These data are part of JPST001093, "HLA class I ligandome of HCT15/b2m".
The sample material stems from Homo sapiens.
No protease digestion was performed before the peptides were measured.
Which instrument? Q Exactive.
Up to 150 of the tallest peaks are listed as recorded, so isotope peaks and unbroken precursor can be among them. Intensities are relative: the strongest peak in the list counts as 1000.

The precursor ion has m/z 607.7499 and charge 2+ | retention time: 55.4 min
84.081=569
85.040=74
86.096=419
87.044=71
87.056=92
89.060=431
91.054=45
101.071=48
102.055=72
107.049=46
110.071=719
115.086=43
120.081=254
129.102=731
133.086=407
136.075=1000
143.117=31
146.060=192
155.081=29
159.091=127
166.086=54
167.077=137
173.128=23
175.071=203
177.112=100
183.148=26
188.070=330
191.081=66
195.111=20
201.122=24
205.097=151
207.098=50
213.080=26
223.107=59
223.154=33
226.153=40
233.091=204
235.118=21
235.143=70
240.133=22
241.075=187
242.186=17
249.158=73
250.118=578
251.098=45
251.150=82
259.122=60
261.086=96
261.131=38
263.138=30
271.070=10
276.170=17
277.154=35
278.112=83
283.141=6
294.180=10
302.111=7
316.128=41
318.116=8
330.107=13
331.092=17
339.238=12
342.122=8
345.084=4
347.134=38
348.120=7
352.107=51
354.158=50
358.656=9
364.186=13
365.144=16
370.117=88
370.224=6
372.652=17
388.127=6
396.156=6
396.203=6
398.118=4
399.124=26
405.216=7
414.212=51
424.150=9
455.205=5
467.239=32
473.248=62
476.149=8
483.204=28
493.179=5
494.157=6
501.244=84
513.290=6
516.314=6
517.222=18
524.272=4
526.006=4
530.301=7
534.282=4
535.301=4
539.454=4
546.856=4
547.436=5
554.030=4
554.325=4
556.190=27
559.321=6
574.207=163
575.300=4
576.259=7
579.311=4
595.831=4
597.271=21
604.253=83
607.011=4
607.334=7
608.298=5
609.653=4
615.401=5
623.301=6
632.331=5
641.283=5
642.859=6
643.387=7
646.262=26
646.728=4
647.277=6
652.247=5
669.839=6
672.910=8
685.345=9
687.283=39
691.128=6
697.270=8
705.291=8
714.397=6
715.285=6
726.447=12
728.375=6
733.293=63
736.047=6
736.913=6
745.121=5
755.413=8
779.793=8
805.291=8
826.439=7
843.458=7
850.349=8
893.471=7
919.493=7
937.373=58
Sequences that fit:
* NYSYLHCEW - almost certain, 99%
PTMs: none; Chemical formula: C56H71N13O16S; Theoretical neutral mass: 1213.4862 Da; Precursor mass error: -0.8 ppm; Cleavages seen: 5 of 8; Precursor neutral mass: 1213.485 Da
Explained peaks: imm(L/I) = 86.096, a1 = 87.056, imm(E) = 102.055, imm(H) = 110.071, imm(Y) = 136.075, imm(W) = 159.091, y1 = 205.097, a2 = 250.118, b2-NH3 = 261.086, b2 = 278.112, y2-H2O = 316.128, b3-H2O = 347.134, b3-NH3 = 348.120, int(HCE-H2O) = 352.107, int(LHC) = 354.158, int(SYL) = 364.186, b3 = 365.144, int(HCE) = 370.117, int(YLH) = 414.212, int(LHCE) = 483.204, int(SYLH) = 501.244, int(YLHC) = 517.222, y4-H2O = 556.190, y4 = 574.207, b5 = 641.283, y5 = 687.283, y6 = 850.349, y7 = 937.373